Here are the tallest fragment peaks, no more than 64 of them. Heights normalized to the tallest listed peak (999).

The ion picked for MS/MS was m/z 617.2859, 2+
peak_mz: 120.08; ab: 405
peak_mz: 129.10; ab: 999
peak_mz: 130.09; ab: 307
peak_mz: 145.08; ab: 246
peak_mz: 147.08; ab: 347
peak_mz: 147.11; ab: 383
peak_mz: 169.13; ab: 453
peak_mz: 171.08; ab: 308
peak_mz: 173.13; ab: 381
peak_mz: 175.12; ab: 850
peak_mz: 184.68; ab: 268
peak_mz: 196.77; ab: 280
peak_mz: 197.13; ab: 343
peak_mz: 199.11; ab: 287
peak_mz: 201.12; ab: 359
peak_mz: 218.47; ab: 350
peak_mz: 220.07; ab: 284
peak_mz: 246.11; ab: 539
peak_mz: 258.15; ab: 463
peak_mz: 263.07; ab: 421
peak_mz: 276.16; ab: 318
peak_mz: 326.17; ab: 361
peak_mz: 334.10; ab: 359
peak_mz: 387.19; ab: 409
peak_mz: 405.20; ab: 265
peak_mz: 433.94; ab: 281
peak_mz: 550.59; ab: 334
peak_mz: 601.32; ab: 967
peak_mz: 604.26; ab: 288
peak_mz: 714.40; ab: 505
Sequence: ADM[Oxidation]DALPVEEK (high)
Calculated monoisotopic mass: 1232.5595 Da | Backbone bonds with an ion: 6 of 10
Assignments:
- 129.10: y1-H2O
- 130.09: y1-NH3
- 147.11: y1
- 258.15: y2-H2O
- 276.16: y2
- 326.17: internal PVE
- 334.10: b3
- 387.19: y3-H2O
- 405.20: y3
- 601.32: y5
- 714.40: y6

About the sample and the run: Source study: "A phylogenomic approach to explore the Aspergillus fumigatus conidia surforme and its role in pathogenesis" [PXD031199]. Sample conditions: material: conidial surface peptides (trypsin shaving); medium: potato dextrose agar. The enzyme used for digestion was trypsin. Note that the instrument was Q Exactive HF.